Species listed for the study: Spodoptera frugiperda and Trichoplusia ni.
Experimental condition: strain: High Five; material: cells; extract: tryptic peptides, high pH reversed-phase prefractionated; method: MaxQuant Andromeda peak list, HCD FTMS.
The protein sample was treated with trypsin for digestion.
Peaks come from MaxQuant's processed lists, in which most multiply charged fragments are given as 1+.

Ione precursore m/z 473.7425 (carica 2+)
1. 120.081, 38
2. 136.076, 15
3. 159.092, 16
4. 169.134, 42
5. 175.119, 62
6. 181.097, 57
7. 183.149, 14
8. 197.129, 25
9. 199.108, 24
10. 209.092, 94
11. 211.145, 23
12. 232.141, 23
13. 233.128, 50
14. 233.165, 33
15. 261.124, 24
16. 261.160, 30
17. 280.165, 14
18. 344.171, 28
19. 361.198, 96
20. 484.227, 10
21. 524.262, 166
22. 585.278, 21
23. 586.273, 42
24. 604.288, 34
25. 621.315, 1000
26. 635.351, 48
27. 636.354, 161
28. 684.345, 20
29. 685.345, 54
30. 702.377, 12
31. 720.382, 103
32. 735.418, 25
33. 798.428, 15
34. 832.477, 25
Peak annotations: {"175.12": "y1 +R", "361.20": "y2 +W", "524.26": "y3 +Y", "621.32": "y4 +P", "720.38": "y5 +V", "344.17": "y2-17", "604.29": "y4-17", "209.09": "b2-18", "199.11": "a2", "169.13": "internal-PV-28", "197.13": "internal-PV", "233.13": "internal-PY-28", "261.12": "internal-PY", "136.08": "imm(Y)", "159.09": "imm(W)"}
Possible sequences:
#1 EPVPYWR [99%]
Modified residues: none | Molecular formula: C46H63N11O11 | Monoisotopic mass: 945.4709 Da | Mass error: -0.4 ppm | Share of listed intensity explained: 73% | Cleavages seen: 5 of 6 | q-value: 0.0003 | Measured neutral mass: 945.470 Da | Residues whose order the peaks leave open: E1-P2